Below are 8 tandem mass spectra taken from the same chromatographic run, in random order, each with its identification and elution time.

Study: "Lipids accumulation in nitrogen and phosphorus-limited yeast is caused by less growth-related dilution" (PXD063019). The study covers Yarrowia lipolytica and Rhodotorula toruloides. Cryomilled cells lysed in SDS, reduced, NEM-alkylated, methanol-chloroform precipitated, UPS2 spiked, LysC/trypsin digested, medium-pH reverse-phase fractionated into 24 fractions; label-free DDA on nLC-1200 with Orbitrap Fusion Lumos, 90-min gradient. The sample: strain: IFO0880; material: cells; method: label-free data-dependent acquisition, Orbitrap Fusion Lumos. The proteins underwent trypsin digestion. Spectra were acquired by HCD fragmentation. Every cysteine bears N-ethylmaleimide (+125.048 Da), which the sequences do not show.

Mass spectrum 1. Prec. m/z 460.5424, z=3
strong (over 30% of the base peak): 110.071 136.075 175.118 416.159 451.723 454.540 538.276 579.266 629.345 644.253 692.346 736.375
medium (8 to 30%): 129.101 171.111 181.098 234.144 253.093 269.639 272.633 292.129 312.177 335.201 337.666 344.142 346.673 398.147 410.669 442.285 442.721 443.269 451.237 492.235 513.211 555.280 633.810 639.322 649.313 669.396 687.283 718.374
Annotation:
* 175.118 = y1
* 312.177 = y2
* 538.276 = y4
* 269.639 = y4++
* 639.322 = y5
* 736.375 = y6
* 253.093 = b2
* 416.159 = b3
* 513.211 = b4
* 644.253 = b5
* 718.374 = y6-H2O
* 398.147 = b3-H2O
* 454.540 = precursor-H2O+++
* 110.071 = imm H
* 136.075 = imm Y
Suggested sequence: HDYPMPTPEHR
ID confidence: 99%
Elution time: 26.4 minutes

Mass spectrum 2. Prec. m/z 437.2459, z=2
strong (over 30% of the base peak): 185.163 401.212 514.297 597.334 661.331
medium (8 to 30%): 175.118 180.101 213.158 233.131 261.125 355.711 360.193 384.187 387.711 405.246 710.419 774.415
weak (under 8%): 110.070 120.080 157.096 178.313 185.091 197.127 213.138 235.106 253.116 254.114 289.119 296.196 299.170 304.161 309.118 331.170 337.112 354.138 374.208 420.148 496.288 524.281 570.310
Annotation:
* 175.118 = y1
* 304.161 = y2
* 401.212 = y3
* 514.297 = y4
* 661.331 = y5
* 331.170 = y5++
* 774.415 = y6
* 387.711 = y6++
* 213.158 = b2
* 360.193 = b3
* 384.187 = y3-NH3
* 496.288 = y4-H2O
* 597.334 = y5-CH4SO
* 299.170 = y5-CH4SO++
* 710.419 = y6-CH4SO
* 355.711 = y6-CH4SO++
* 296.196 = b3-CH4SO
* 185.163 = a2
* 405.246 = precursor-CH4SO++
* 233.131 = internal LM[Oxidation]-CO
* 261.125 = internal LM[Oxidation]
* 374.208 = internal LM[Oxidation]I
Suggested sequence: VLM[Oxidation]IPER
ID confidence: 99%
Elution time: 40.2 minutes

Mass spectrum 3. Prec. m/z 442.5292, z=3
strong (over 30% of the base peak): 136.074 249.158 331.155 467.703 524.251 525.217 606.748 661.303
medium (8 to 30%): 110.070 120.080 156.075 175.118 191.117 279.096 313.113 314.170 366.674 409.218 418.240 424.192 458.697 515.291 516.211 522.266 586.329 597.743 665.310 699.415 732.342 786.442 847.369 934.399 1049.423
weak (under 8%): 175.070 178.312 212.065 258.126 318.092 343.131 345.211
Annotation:
* 175.118 = y1
* 409.218 = y3
* 524.251 = y4
* 661.303 = y5
* 331.155 = y5++
* 732.342 = y6
* 366.674 = y6++
* 847.369 = y7
* 424.192 = y7++
* 934.399 = y8
* 467.703 = y8++
* 1049.423 = y9
* 525.217 = y9++
* 606.748 = y10++
* 458.697 = y8-H2O++
* 516.211 = y9-H2O++
* 597.743 = y10-H2O++
* 249.158 = a2
* 279.096 = internal YD
* 318.092 = internal DSD
* 110.070 = imm H
* 120.080 = imm F
* 136.074 = imm Y
Suggested sequence: LYDSDAHDSFR
ID confidence: 99%
Elution time: 28.6 minutes

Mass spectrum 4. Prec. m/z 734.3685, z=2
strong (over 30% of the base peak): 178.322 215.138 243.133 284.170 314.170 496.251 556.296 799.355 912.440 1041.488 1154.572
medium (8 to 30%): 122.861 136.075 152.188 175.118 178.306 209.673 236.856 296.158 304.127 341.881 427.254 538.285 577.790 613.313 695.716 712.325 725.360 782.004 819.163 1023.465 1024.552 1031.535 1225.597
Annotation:
* 284.170 = y2
* 496.251 = y4
* 712.325 = y6
* 799.355 = y7
* 912.440 = y8
* 1041.488 = y9
* 1154.572 = y10
* 577.790 = y10++
* 1225.597 = y11
* 613.313 = y11++
* 243.133 = b2
* 314.170 = b3
* 427.254 = b4
* 556.296 = b5
* 1023.465 = y9-H2O
* 296.158 = b3-H2O
* 538.285 = b5-H2O
* 215.138 = a2
* 725.360 = precursor-H2O++
Suggested sequence: ELALEISTDPDHK
ID confidence: 99%
Elution time: 52.1 minutes

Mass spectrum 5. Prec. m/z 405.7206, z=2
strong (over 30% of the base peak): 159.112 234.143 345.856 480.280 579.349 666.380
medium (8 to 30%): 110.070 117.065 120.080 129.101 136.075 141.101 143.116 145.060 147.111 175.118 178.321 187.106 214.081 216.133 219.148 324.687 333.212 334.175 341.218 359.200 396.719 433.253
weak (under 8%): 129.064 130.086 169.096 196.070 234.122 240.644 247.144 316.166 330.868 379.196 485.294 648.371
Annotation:
* 147.111 = y1
* 234.143 = y2
* 333.212 = y3
* 480.280 = y4
* 240.644 = y4++
* 579.349 = y5
* 666.380 = y6
* 145.060 = b2
* 129.101 = y1-H2O
* 130.086 = y1-NH3
* 216.133 = y2-H2O
* 648.371 = y6-H2O
* 324.687 = y6-H2O++
* 214.081 = b3-H2O
* 117.065 = a2
* 396.719 = precursor-H2O++
* 159.112 = internal SV-CO
* 169.096 = internal SV-H2O
* 187.106 = internal SV
* 219.148 = internal VF-CO
* 247.144 = internal VF
* 316.166 = internal SVF-H2O
* 334.175 = internal SVF
* 120.080 = imm F
Suggested sequence: GSSVFVSK
ID confidence: 99%
Elution time: 26.8 minutes

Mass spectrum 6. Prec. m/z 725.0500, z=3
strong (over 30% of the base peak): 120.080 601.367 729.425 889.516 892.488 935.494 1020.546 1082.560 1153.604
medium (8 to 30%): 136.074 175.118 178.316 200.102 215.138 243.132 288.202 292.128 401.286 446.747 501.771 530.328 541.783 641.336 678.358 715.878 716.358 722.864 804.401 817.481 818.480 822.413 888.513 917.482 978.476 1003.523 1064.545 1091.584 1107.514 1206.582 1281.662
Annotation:
* 175.118 = y1
* 288.202 = y2
* 401.286 = y3
* 530.328 = y4
* 601.367 = y5
* 729.425 = y6
* 892.488 = y7
* 446.747 = y7++
* 1020.546 = y8
* 1091.584 = y9
* 678.358 = b6
* 822.413 = b8
* 935.494 = b9
* 1082.560 = b10
* 541.783 = b10++
* 1153.604 = b11
* 1281.662 = b12
* 641.336 = b12++
* 722.864 = b13++
* 1003.523 = y8-NH3
* 501.771 = y8-H2O++
* 804.401 = b8-H2O
* 917.482 = b9-H2O
* 1064.545 = b10-H2O
* 200.102 = internal AQ
* 215.138 = internal EL-CO
* 243.132 = internal EL
* 292.128 = internal QY
* 120.080 = imm F
* 136.074 = imm Y
Suggested sequence: EALQHVSGLFAQYQAELIR
ID confidence: 99%
Elution time: 80.0 minutes

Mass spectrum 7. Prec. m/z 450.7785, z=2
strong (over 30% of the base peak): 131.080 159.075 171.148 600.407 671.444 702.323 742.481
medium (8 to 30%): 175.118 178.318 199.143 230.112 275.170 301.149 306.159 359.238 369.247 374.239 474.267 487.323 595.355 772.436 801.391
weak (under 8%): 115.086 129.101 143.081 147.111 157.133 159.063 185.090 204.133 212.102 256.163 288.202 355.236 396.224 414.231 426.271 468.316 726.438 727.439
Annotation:
* 147.111 = y1
* 204.133 = y2
* 275.170 = y3
* 374.239 = y4
* 487.323 = y5
* 600.407 = y6
* 671.444 = y7
* 742.481 = y8
* 159.075 = b2
* 230.112 = b3
* 301.149 = b4
* 414.231 = b5
* 129.101 = y1-H2O
* 212.102 = b3-H2O
* 396.224 = b5-H2O
* 131.080 = a2
* 115.086 = internal AA-CO
* 143.081 = internal AA
* 256.163 = internal AAL
* 369.247 = internal AALL
Suggested sequence: SAAALLVAGK
ID confidence: 99%
Elution time: 43.7 minutes

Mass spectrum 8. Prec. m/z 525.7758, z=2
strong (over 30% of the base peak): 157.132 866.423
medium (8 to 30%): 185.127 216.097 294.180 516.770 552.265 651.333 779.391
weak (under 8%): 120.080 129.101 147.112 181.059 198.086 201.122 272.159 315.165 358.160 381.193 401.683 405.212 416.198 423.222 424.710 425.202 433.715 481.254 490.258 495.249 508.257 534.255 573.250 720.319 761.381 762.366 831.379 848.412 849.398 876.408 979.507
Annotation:
* 147.112 = y1
* 294.180 = y2
* 423.222 = y3
* 552.265 = y4
* 651.333 = y5
* 779.391 = y6
* 866.423 = y7
* 433.715 = y7++
* 979.507 = y8
* 490.258 = y8++
* 185.127 = b2
* 272.159 = b3
* 129.101 = y1-H2O
* 405.212 = y3-H2O
* 534.255 = y4-H2O
* 761.381 = y6-H2O
* 762.366 = y6-NH3
* 381.193 = y6-H2O++
* 848.412 = y7-H2O
* 849.398 = y7-NH3
* 424.710 = y7-H2O++
* 425.202 = y7-NH3++
* 481.254 = y8-H2O++
* 157.132 = a2
* 516.770 = precursor-H2O++
* 198.086 = internal SQ-H2O
* 201.122 = internal LS
* 216.097 = internal SQ
* 315.165 = internal SQV
* 358.160 = internal VEE
* 120.080 = imm F
Suggested sequence: ALSQVEEFK
ID confidence: 99%
Elution time: 40.0 minutes